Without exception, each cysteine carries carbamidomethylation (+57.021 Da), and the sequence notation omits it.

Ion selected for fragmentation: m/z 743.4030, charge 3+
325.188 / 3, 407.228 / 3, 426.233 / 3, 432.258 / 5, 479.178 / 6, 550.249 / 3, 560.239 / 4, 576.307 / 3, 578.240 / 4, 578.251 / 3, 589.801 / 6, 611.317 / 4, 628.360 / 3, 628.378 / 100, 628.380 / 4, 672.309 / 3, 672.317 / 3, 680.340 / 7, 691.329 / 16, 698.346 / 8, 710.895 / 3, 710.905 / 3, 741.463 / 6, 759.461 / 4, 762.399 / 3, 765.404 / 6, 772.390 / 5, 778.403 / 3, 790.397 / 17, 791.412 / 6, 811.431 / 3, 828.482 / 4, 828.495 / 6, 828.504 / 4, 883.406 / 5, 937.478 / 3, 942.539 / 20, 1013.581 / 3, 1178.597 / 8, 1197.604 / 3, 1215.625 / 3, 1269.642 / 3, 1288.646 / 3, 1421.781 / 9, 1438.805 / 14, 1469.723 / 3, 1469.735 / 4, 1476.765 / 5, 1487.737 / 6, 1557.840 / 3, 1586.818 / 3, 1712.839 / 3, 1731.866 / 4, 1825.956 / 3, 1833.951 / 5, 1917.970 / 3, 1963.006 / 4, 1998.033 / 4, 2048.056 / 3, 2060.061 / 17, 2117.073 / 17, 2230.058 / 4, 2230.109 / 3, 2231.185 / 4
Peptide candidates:
1. LVSEFDVPLNTANSIPVVTGR | 90%
PTMs: none | Monoisotopic mass: 2227.1848 Da | Explained intensity: 57% | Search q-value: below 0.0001
Fragment annotation:
- int. PLN, 325.188
- int. PLNT, 426.233
- y4, 432.258
- int. SEFD, 479.178
- b5, 576.307
- int. PLNTAN, 611.317
- y6, 628.378
- b6, 691.329
- y14-H2O++, 710.895
- y7, 741.463
- a7, 762.399
- b7-H2O, 772.390
- b7, 790.397
- y8, 828.495
- y9, 942.539
- y10, 1013.581
- b11-H2O, 1197.604
- b11, 1215.625
- b12-NH3, 1269.642
- y14-NH3, 1421.781
- y14, 1438.805
- b14-H2O, 1469.723
- b14, 1487.737
- y19-H2O, 1998.033

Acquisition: The sample analysed here came from Chryseobacterium nematophagum. Digest: trypsin. Acquisition instrument: timsTOF HT.